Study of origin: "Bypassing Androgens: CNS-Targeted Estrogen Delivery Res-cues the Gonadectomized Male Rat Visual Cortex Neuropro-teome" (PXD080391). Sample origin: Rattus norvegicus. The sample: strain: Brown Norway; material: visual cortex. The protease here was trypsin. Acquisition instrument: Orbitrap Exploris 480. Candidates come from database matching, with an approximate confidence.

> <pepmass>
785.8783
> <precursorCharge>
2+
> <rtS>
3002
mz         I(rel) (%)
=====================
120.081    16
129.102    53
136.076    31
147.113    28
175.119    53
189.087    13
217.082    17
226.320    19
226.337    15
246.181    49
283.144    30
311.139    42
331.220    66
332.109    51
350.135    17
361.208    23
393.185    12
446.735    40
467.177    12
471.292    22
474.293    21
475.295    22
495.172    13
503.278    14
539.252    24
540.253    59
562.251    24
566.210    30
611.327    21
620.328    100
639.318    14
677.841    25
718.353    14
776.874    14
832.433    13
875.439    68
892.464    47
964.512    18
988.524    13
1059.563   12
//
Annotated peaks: 620.328 [y10²⁺] | 875.439 [y7-NH3] | 331.220 [y2] | 175.119 [y1] | 332.109 [b3] | 892.464 [y7] | 446.735 [y7²⁺] | 136.076 [Imm-Y] | 566.210 [b5] | 677.841 [y11²⁺] | 562.251 [PSYVD internal] | 611.327 [y10-H2O²⁺] | 217.082 [b2] | 350.135 [DYA internal] | 503.278 [y8²⁺] | 718.353 [PSYVDR internal] | 776.874 [precursor-H2O²⁺] | 988.524 [y8-NH3] | 189.087 [a2] | 495.172 [b4] | 1059.563 [y9-NH3] | 467.177 [a4]
Best match: SEDYALPSYVDRR, 99%
Modified residues: none | Calculated mass: 1569.7423 Da | Error: -0.2 ppm | Intensity explained: 59% | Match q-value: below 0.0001 | Protein match: Cytochrome c oxidase subunit 4 isoform 1, mitochondrial (Cox4i1, P10888) | Residues: 30-42